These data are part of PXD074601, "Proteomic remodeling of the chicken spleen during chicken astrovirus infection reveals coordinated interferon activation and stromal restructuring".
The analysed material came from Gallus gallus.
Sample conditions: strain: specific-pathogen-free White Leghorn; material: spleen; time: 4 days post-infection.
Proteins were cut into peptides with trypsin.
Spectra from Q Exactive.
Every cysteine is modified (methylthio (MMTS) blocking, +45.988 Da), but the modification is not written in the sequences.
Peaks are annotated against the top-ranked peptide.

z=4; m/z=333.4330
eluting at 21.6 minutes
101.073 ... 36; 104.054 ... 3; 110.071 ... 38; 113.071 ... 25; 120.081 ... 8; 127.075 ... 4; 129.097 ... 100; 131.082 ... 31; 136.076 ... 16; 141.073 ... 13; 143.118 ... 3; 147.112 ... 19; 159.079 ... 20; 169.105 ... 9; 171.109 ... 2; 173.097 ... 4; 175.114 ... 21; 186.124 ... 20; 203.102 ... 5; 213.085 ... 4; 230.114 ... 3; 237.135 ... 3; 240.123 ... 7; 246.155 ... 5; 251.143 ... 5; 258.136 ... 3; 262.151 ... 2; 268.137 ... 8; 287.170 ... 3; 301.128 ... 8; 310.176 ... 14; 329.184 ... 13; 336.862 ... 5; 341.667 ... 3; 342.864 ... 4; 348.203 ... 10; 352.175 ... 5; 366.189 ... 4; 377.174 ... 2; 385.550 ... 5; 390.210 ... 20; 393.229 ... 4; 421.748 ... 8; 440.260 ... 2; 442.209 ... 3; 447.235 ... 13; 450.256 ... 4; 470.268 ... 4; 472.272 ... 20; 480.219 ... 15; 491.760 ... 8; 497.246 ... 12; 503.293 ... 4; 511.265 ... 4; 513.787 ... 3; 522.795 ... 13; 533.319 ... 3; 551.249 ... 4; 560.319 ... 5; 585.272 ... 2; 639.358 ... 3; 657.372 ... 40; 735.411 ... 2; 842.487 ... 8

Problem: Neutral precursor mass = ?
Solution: Computed: 1329.703 Da. Method: (m/z − 1.00728) × 4.

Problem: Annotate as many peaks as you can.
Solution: 147.112 y_1 | 310.176 y_2 | 447.235 y_3 | 560.319 y_4 | 657.372 y_5 | 842.487 y_7 | 421.748 y_7^2 | 472.272 y_8^2 | 522.795 y_9^2 | 513.787 y_9-H2O^2 | 131.082 a_2 | 230.114 internal TGA | 287.170 internal TGK | 348.203 internal PLH | 511.265 internal PLHY | 110.071 Imm-H | 136.076 Imm-Y

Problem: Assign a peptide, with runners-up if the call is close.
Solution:
* GTGATTGKPLHYK | 99%